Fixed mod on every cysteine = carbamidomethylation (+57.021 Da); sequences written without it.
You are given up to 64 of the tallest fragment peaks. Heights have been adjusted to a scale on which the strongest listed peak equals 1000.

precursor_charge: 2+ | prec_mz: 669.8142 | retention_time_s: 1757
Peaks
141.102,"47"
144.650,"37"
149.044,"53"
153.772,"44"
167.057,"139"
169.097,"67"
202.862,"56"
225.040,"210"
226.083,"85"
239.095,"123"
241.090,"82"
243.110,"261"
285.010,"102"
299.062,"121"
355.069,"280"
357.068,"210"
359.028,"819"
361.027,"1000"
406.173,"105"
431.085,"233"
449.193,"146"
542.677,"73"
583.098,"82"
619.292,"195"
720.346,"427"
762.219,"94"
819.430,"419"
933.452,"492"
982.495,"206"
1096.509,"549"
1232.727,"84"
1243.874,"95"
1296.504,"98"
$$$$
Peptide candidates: {"NQYNVTGICNR": "99%"}
Modified residues: only the fixed ones; Formula: C54H87N19O19S; Calculated monoisotopic mass: 1337.6146 Da; Measured neutral mass: 1337.614 Da
Identified fragments: 449.193: y3 | 720.346: y6 | 819.430: y7 | 933.452: y8 | 1096.509: y9 | 243.110: b2 | 406.173: b3 | 619.292: b5 | 226.083: b2-NH3

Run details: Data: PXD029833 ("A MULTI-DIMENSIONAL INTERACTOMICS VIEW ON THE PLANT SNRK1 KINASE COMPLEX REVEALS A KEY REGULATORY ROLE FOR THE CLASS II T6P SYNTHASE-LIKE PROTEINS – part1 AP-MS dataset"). Sample: Arabidopsis thaliana. Protease used: trypsin.